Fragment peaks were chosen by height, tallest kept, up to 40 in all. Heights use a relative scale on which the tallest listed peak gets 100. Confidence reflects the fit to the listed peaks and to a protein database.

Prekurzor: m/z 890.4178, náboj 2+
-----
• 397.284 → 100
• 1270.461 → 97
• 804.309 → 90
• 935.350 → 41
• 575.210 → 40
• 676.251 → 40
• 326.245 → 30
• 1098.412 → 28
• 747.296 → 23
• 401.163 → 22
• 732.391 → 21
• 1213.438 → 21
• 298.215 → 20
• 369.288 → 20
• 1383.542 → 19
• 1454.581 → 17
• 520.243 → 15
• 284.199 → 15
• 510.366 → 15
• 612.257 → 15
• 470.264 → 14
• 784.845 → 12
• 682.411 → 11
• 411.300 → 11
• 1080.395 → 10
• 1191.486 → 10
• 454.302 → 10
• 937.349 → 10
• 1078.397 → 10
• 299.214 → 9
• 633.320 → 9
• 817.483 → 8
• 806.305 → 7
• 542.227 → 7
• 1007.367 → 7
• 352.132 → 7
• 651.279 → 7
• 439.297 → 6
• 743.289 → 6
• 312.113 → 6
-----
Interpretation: VILALGDYMGATC(pam)HAC(pam) [near certain]
Mods: propionamide on C13 and propionamide on C16 | Molecular formula: C76H122N20O23S3 | Theoretical neutral mass: 1778.8154 Da | Precursor mass error: +3.2 ppm | Matched intensity: 60% | Backbone bonds with an ion: 11 of 15 | Protein match: Eukaryotic initiation factor 4A-II (EIF4A2, Q14240) | Location: 120-135 | Species: Homo sapiens | Precursor neutral mass: 1778.821 Da | Specificity: one end was not made by the enzyme | Residues the ladder does not order: V1-L3, H14-C16
Fragment matches:
* 1270.461 = y_11
* 804.309 = y_7
* 935.350 = y_8
* 575.210 = y_4
* 676.251 = y_5
* 326.245 = b_3
* 1098.412 = y_9
* 747.296 = y_6
* 401.163 = y_3
* 1213.438 = y_10
* 1383.542 = y_12
* 1454.581 = y_13
* 510.366 = b_5
* 682.411 = b_7
* 1080.395 = y_9-18
* 352.132 = int YMG
* 312.113 = int C(pam)H

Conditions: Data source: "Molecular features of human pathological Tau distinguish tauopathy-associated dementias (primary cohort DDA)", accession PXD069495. The sample was sourced from Homo sapiens. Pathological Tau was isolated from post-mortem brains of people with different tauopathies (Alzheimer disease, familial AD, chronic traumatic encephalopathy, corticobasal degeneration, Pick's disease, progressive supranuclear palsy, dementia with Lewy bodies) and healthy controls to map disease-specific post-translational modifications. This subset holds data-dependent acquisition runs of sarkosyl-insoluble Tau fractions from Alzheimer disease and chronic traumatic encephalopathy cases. Enzyme used for proteolysis: trypsin. Measured on timsTOF Pro.